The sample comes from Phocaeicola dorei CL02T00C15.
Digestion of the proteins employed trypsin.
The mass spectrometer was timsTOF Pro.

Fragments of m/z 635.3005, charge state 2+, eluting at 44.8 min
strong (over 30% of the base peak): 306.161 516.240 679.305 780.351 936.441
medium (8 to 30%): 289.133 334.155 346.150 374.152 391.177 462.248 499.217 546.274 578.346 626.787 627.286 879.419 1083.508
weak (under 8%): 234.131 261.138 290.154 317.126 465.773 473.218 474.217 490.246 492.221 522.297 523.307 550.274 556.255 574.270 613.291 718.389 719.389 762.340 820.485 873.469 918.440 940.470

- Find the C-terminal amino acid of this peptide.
  Arginine, R.

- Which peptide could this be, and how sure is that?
  WFGVTYPEDR
Assignment confidence: 0.99
Not ruled out: none close

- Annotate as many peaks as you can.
  306.16 -> a2, 334.16 -> b2, 391.18 -> b3, 462.25 -> a4, 490.25 -> b4, 499.22 -> y4-NH3, 516.24 -> y4, 626.79 -> precursor-NH3++, 627.29 -> precursor-NH3++ isotope, 679.31 -> y5, 762.34 -> y6-H2O, 780.35 -> y6, 879.42 -> y7, 918.44 -> y8-H2O, 936.44 -> y8, 1083.51 -> y9

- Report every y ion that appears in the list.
  y4, y5, y6, y7, y8 and y9.